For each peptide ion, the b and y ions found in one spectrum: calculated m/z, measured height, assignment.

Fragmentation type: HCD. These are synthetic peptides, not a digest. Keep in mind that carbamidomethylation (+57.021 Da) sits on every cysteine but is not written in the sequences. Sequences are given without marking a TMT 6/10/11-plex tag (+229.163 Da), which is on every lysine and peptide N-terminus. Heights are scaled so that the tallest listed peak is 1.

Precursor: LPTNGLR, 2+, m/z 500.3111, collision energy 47
175.12:1.00 y1
288.20:0.07 y2
343.25:0.97 b1
345.22:0.10 y3
440.31:0.04 b2
459.27:0.08 y4
541.35:0.17 b3
560.32:0.07 y5
655.40:0.12 b4
657.37:0.41 y6
712.42:0.15 b5

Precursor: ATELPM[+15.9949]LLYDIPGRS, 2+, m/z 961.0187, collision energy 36
262.15:0.01 y2
301.21:0.21 b1
319.17:0.01 y3
402.26:0.12 b2
416.23:0.29 y4
529.31:1.00 y5
531.30:0.70 b3
644.38:0.60 b4
741.43:0.02 b5
807.40:0.05 y7
888.47:0.04 b6
908.50:0.03 b14²⁺
920.48:0.09 y8
1001.55:0.03 b7
1033.57:0.03 y9
1114.64:0.02 b8
1277.66:0.03 y11
1392.73:0.03 b10

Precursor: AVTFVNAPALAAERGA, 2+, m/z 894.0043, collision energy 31
301.21:0.98 b1
400.28:1.00 b2
501.32:0.55 b3
574.29:0.11 y6
648.39:0.47 b4
687.38:0.09 y7
747.46:0.62 b5
849.48:0.38 b15²⁺
855.47:0.76 y9
861.50:0.71 b6
926.51:0.32 y10
932.54:0.84 b7
1040.55:0.84 y11
1100.63:0.14 b9
1139.62:0.39 y12
1213.71:0.11 b10
1286.69:0.47 y13
1387.73:0.82 y14
1486.80:0.36 y15

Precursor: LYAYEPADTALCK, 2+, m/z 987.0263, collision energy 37
343.25:1.00 b1
376.28:0.65 y1
506.32:0.85 b2
536.31:0.61 y2
552.80:0.02 y8²⁺
577.35:0.91 b3
649.39:0.38 y3
720.43:0.21 y4
740.42:0.54 b4
821.48:0.49 y5
869.46:0.80 b5
936.50:0.15 y6
966.51:0.04 b6
1007.54:0.08 y7
1037.55:0.05 b7
1104.59:0.78 y8
1152.58:0.20 b8
1233.63:0.13 y9
1253.63:0.04 b9
1324.66:0.04 b10
1396.70:0.12 y10
1467.74:0.08 y11
1597.78:0.02 b12
1630.80:0.07 y12

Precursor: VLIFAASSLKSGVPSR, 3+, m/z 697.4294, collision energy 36
175.12:0.36 y1
329.24:0.71 b1
359.20:0.40 y3
442.32:0.60 b2
458.27:0.05 y4
480.30:0.10 y7²⁺
515.29:0.14 y5
536.84:0.09 y8²⁺
555.41:0.53 b3
580.35:0.14 y9²⁺
602.33:0.24 y6
623.87:0.17 y10²⁺
659.39:0.22 y11²⁺
694.91:0.26 y12²⁺
702.48:0.31 b4
744.98:0.22 b10²⁺
768.44:0.71 y13²⁺
773.51:0.28 b5
788.50:0.12 b11²⁺
817.01:0.45 b12²⁺
824.98:0.57 y14²⁺
844.55:0.19 b6
866.54:0.64 b13²⁺
881.52:1.00 y15²⁺
931.58:0.38 b7
958.58:0.24 b15²⁺
959.58:0.28 y7
1018.61:0.03 b8
1072.67:0.07 y8
1131.70:0.02 b9
1159.70:0.12 y9
1246.73:0.17 y10
1317.77:0.14 y11
1388.81:0.14 y12
1535.87:0.19 y13
1648.96:0.02 y14
1762.04:0.02 y15

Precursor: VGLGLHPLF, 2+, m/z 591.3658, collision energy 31
166.09:0.01 y1
279.17:0.10 y2
329.24:0.04 b1
376.22:0.52 y3
386.26:0.02 b2
403.76:0.59 b6²⁺
452.28:0.18 b7²⁺
499.34:0.05 b3
508.83:0.24 b8²⁺
513.28:0.03 y4
556.37:0.21 b4
669.45:0.92 b5
806.51:1.00 b6
853.49:0.01 y8

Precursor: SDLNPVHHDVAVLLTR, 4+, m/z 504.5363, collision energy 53
175.12:0.24 y1
276.17:0.12 y2
317.20:0.11 b1
389.25:0.18 y3
432.23:1.00 b2
502.33:0.16 y4
545.31:0.18 b3
601.40:0.05 y5
622.81:0.03 b9²⁺
659.36:0.36 b4
672.44:0.04 y6
756.41:0.09 b5
757.40:0.03 b12²⁺
771.51:0.03 y7
855.48:0.07 b6
886.54:0.03 y8
1023.59:0.01 y9

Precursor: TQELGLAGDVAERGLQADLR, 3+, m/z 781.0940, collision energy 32
175.12:0.05 y1
288.20:1.00 y2
614.34:0.21 y11²⁺
1027.54:0.74 b18²⁺
1114.59:0.11 b9

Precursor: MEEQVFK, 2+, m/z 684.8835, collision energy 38
361.21:0.46 b1
376.28:0.71 y1
490.25:0.55 b2
523.34:0.90 y2
619.30:0.60 b3
622.41:0.42 y3
747.35:1.00 b4
750.47:0.30 y4
846.42:0.72 b5
879.51:0.27 y5
993.49:0.28 b6
1008.56:0.30 y6

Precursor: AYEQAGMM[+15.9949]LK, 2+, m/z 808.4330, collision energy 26
301.21:0.66 b1
376.28:0.88 y1
464.27:0.48 b2
489.36:0.42 y2
593.31:1.00 b3
636.40:0.16 y3
721.37:0.78 b4
767.44:0.58 y4
792.41:0.79 b5
824.46:0.52 y5
849.43:0.29 b6
895.49:0.40 y6
980.47:0.44 b7
1023.55:0.41 y7
1127.51:0.21 b8
1152.60:0.34 y8
1240.59:0.32 b9
1315.66:0.33 y9

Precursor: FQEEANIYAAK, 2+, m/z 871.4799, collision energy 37
376.28:1.00 y1
377.24:0.84 b1
447.31:0.81 y2
505.30:0.59 b2
518.35:0.71 y3
634.34:0.53 b3
681.41:0.67 y4
763.38:0.64 b4
794.50:0.18 y5
834.42:0.41 b5
908.54:0.17 y6
948.46:0.96 b6
979.58:0.16 y7
1061.55:0.42 b7
1108.62:0.10 y8
1224.61:0.24 b8
1237.66:0.08 y9
1295.65:0.15 b9
1365.72:0.07 y10
1366.68:0.09 b10

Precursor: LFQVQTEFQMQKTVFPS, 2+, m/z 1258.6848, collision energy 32
203.10:0.09 y2
343.25:0.23 b1
350.17:0.04 y3
490.32:0.16 b2
618.38:0.27 b3
717.45:0.22 b4
845.51:0.14 b5
907.55:0.07 y6
946.56:0.06 b6
984.04:0.29 b12²⁺
1034.57:0.49 b13²⁺
1035.60:0.06 y7
1075.60:0.31 b7
1084.10:0.75 b14²⁺
1157.64:1.00 b15²⁺
1166.64:0.04 y8
1222.67:0.05 b8
1294.70:0.02 y9
1350.73:0.03 b9
1441.77:0.03 y10
1481.77:0.02 b10
1671.86:0.03 y12

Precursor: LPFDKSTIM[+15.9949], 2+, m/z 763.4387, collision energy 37
166.05:0.04 y1
343.25:1.00 b1
440.31:0.02 b2
530.33:0.07 b5²⁺
573.85:0.10 b6²⁺
587.38:0.05 b3
592.32:0.05 y8²⁺
624.37:0.40 b7²⁺
680.92:0.27 b8²⁺
702.40:0.44 b4
824.47:0.10 y5
939.50:0.04 y6
1059.66:0.01 b5
1086.57:0.02 y7
1183.62:0.33 y8